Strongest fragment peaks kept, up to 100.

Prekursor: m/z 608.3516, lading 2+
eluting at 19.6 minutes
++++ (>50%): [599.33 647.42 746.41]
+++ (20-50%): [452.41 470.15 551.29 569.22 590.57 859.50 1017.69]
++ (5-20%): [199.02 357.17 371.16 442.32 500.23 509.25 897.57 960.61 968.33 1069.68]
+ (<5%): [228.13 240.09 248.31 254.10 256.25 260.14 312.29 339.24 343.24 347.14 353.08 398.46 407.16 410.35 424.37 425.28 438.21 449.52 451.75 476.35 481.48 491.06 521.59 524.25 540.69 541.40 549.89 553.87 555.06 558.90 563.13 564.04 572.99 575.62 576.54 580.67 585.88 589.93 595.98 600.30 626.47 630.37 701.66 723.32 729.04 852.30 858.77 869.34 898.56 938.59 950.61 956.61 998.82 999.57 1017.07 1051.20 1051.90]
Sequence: VVGTIVGNEVTK - 99%
Mods: none | Formula: C53H94N14O18 | Calculated monoisotopic mass: 1214.6871 Da | Precursor mass error: +1.3 ppm | Backbone bonds with an ion: 11 of 11 | Neutral mass: 1214.689 Da
Explained peaks: 199.02 [b2] | 228.13 [a3] | 248.31 [y2] | 339.24 [b4-H2O] | 347.14 [y3] | 357.17 [b4] | 442.32 [a5] | 452.41 [b5-H2O] | 470.15 [b5] | 476.35 [y4] | 500.23 [y10-H2O 2+] | 509.25 [y10 2+] | 541.40 [a6] | 551.29 [b6-H2O] | 558.90 [y11 2+] | 569.22 [b6] | 590.57 [y5] | 599.33 [prec-H2O 2+] | 647.42 [y6] | 746.41 [y7] | 859.50 [y8] | 869.34 [b9] | 950.61 [b10-H2O] | 960.61 [y9] | 999.57 [y10-H2O] | 1017.69 [y10] | 1069.68 [b11]

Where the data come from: Species in the dataset: Acetobacterium wieringae and Anaerotignum neopropionicum DSM 3847. Sample details: strain: Acetobacterium wieringae strain JM + Anaerotignum neopropionicum DSM 3847; material: cell pellet; treatment: carbon monoxide with 20 mM acetate; medium: basal medium with 1 mM formate, 0.1 g/L yeast extract, 20 mM acetate, CO/N2/CO2 (50:30:20) headspace; time: day 4; extract: SDS lysate, in-gel trypsin digest; fraction: gel slice 1. Proteins were cut into peptides with trypsin. Which instrument and fragmentation? LTQ Orbitrap and CID. Fragment m/z values are accurate only to about 0.5.